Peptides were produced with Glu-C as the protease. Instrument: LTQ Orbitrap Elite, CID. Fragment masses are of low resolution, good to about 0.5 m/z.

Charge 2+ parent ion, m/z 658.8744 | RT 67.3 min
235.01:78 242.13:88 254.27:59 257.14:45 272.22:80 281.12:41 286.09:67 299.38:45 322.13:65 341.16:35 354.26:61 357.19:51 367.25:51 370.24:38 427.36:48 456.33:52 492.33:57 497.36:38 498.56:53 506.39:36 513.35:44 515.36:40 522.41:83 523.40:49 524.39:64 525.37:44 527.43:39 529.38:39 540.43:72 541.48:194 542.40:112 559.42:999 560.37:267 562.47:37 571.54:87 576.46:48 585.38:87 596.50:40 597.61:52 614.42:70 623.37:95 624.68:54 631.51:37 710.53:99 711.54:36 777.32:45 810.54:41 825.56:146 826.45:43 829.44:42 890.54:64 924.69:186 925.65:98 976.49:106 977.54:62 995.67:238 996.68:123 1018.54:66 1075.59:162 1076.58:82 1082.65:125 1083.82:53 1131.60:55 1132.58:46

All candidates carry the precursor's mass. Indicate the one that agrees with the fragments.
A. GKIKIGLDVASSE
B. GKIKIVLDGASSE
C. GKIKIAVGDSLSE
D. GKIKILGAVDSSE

Answer A: GKIKIGLDVASSE.

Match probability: 99%
Peak identities: 235.01 is y2, 322.13 is y3, 427.36 is b4, 492.33 is y5, 522.41 is b5-H2O, 540.43 is b5, 585.38 is b12^2, 710.53 is b7, 711.54 is b7 M+1, 777.32 is y8, 825.56 is b8, 826.45 is b8 M+1, 890.54 is y9, 924.69 is b9, 925.65 is b9 M+1, 995.67 is b10, 996.68 is b10 M+1, 1018.54 is y10, 1082.65 is b11, 1083.82 is b11 M+1, 1131.60 is y11, 1132.58 is y11 M+1